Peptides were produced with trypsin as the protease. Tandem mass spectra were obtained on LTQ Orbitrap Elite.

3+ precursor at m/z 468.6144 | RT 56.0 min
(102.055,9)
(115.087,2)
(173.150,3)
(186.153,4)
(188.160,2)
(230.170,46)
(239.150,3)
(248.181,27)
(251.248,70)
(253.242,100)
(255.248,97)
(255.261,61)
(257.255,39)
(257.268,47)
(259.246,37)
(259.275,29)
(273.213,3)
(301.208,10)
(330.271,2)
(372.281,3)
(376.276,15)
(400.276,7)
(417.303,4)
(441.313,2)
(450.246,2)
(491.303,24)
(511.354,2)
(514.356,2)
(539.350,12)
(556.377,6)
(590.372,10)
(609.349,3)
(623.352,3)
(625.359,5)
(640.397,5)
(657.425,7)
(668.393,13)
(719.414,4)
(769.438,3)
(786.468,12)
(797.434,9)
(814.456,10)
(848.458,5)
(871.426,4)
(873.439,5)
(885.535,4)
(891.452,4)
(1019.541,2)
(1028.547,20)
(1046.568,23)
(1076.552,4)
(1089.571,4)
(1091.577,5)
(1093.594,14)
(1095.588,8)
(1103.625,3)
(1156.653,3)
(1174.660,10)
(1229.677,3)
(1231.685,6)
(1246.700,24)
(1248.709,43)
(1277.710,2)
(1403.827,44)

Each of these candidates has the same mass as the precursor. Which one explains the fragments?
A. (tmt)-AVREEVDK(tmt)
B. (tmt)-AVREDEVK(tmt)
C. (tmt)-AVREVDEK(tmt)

Answer: A ((tmt)-AVREEVDK(tmt)). Counting the matched b and y ions gives 10 for A, 8 for B and 8 for C.

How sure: high, 99%
Assigned peaks: 102.055 imm. E, 230.170 tag ion, 273.213 a1, 301.208 b1, 372.281 a2, 376.276 y1, 400.276 b2, 491.303 y2, 539.350 b3-NH3, 556.377 b3, 590.372 y3, 668.393 b4-NH3, 719.414 y4, 786.468 a5, 797.434 b5-NH3, 814.456 b5, 848.458 y5, 1103.625 y7, 1403.827 precursor